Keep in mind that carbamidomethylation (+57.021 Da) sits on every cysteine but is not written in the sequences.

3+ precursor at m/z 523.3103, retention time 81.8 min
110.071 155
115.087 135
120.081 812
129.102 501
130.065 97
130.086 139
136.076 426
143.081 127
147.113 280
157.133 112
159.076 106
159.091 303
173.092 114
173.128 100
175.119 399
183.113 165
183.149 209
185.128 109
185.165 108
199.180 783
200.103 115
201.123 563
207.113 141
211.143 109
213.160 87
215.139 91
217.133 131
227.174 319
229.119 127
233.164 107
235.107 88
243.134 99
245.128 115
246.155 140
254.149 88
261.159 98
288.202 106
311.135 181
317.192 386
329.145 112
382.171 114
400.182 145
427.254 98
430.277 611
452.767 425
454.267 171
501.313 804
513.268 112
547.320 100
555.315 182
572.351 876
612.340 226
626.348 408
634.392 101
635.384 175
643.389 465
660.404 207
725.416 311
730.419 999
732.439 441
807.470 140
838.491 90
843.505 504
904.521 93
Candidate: LIEAQAVLSAAALAAR - firm, 99%
Mods: none | Formula: C69H122N20O21 | Theoretical neutral mass: 1566.9093 Da | Precursor mass error: -0.2 ppm | Backbone bonds with an ion: 13 of 15 | Protein: DAD domain-containing protein (A0A7M7M662) | Residues the ladder does not order: E3-A4
Peak identities:
110.071 155 unassigned
115.087 135 unassigned
120.081 812 unassigned
129.102 501 unassigned
130.065 97 unassigned
130.086 139 unassigned
136.076 426 unassigned
143.081 127 unassigned
147.113 280 unassigned
157.133 112 int AL-CO
159.076 106 int SA
159.091 303 unassigned
173.092 114 unassigned
173.128 100 int LS-CO
175.119 399 y1
183.113 165 int LS-H2O
183.149 209 unassigned
185.128 109 int AL
185.165 108 int VL-CO
199.180 783 a2
200.103 115 int AQ
201.123 563 int LS
207.113 141 unassigned
211.143 109 unassigned
213.160 87 int VL
215.139 91 int IE-CO
217.133 131 unassigned
227.174 319 b2
229.119 127 unassigned
233.164 107 unassigned
235.107 88 unassigned
243.134 99 int IE
245.128 115 unassigned
246.155 140 y2
254.149 88 unassigned
261.159 98 unassigned
288.202 106 unassigned
311.135 181 int EAQ-H2O
317.192 386 y3
329.145 112 int EAQ
382.171 114 unassigned
400.182 145 int EAQA
427.254 98 b4
430.277 611 y4
452.767 425 unassigned
454.267 171 unassigned
501.313 804 y5
513.268 112 unassigned
547.320 100 unassigned
555.315 182 b5
572.351 876 y6
612.340 226 unassigned
626.348 408 b6
634.392 101 unassigned
635.384 175 unassigned
643.389 465 y7
660.404 207 unassigned
725.416 311 b7
730.419 999 y8
732.439 441 unassigned
807.470 140 unassigned
838.491 90 unassigned
843.505 504 y9
904.521 93 unassigned
Further peaks fit a co-eluting peptide: AAPFLTWLK, 2+, precursor 523.80. Ions: b2 143.081, y1 147.113, y4 547.320, y5 660.404, y6 807.470, y7 904.521

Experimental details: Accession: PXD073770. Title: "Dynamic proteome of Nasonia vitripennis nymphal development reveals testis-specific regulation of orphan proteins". Species sampled: Nasonia vitripennis. The proteins were cleaved with trypsin. Measurements were performed with Q Exactive HF as the instrument.